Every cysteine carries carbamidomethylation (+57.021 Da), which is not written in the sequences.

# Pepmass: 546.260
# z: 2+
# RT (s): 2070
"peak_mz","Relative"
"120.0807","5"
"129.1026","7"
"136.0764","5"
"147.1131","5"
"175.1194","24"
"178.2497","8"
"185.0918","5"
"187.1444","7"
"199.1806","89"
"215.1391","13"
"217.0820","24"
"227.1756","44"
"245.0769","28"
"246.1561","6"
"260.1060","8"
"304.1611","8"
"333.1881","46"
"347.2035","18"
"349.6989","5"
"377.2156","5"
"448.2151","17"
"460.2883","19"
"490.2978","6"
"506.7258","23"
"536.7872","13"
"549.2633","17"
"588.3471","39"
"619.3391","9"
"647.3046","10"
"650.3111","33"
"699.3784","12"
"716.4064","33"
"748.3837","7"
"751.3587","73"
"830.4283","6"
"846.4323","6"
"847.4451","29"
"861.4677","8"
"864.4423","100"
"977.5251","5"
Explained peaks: 175.1194: y1, 217.0820: a2, 245.0769: b2, 246.1561: y2, 347.2035: y3, 349.6989: y6-H2O++, 460.2883: y4, 588.3471: y5, 699.3784: y6-NH3, 716.4064: y6, 847.4451: y7
Top hit: N[Deamidated]EMQQITAR
Assignment confidence: 0.98
Theoretical neutral mass: 1090.5077 Da | Explained intensity: 29% | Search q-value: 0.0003 | Residues whose order the peaks leave open: N1-E2

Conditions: The sample originates from Moorella thermoacetica ATCC 39073. Conditions of this sample: strain: ATCC 39073. Digestion of the proteins employed trypsin. Spectra from Orbitrap Fusion Lumos, fragmentation method HCD.